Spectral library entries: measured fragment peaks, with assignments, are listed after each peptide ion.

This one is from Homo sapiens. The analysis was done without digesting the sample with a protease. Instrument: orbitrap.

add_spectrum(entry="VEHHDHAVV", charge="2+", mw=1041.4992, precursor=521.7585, ms2=[(84.045,1,"imm. E-H2O"),(84.082,4),(91.058,3),(104.071,1),(110.072,16,"imm. H"),(118.087,3,"y(1)+"),(129.102,4),(143.118,4,"internal-AV-CO"),(167.056,11),(168.056,1),(171.113,6,"internal-AV"),(201.124,8,"a(2)+"),(209.103,1,"internal-HA"),(217.155,8,"y(2)+"),(218.501,2),(223.063,4),(229.118,5,"b(2)+"),(253.093,1,"internal-HD"),(267.109,1,"internal-EH"),(285.631,1),(295.104,1),(299.063,16),(302.059,6),(337.096,1),(344.976,1),(350.151,2),(355.153,1),(360.031,1),(366.177,4,"b(3)+"),(369.157,5,"b(6)-H2O++"),(372.142,2),(390.151,1,"internal-HHD"),(417.033,4),(418.995,2),(425.247,1,"y(4)+"),(461.191,2,"internal-HDHA"),(463.720,3),(477.181,1),(503.239,2,"b(4)+"),(512.751,2,"prec-H2O++"),(527.212,6,"internal-HHDH"),(560.254,1),(598.247,18),(601.112,19),(618.266,7,"b(5)+"),(669.312,8),(677.338,3,"y(6)+"),(690.944,3),(692.940,5),(697.318,7),(721.044,4),(727.305,4),(727.331,26,"a(6)+"),(755.322,79,"b(6)+"),(780.352,3),(798.367,45,"a(7)+"),(808.350,17,"b(7)-H2O+"),(814.394,9,"y(7)+"),(826.358,100,"b(7)+"),(894.438,5),(897.434,19,"a(8)+"),(925.430,14,"b(8)+"),(1041.520,38)])
ID confidence: firm, 99%

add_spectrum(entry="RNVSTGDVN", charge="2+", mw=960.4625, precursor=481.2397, ms2=[(70.066,1),(72.082,24,"imm. V"),(84.081,3),(86.097,1),(87.056,8,"imm. N"),(88.040,2,"imm. D"),(110.072,1),(116.035,1,"y(1)-NH3+"),(129.103,2),(133.061,54,"y(1)+"),(153.103,2),(166.054,2),(215.104,3,"y(2)-NH3+"),(232.130,4,"y(2)+"),(274.105,2,"internal-TGD"),(342.225,2,"a(3)+"),(370.222,3,"b(3)+"),(453.244,1),(457.252,4,"b(4)+"),(463.232,1),(558.299,3,"b(5)+"),(615.322,3,"b(6)+"),(658.369,3),(694.333,4),(713.323,3,"b(7)-NH3+"),(730.347,100,"b(7)+"),(801.421,2,"a(8)+"),(829.418,16,"b(8)+")])
ID confidence: firm, 99%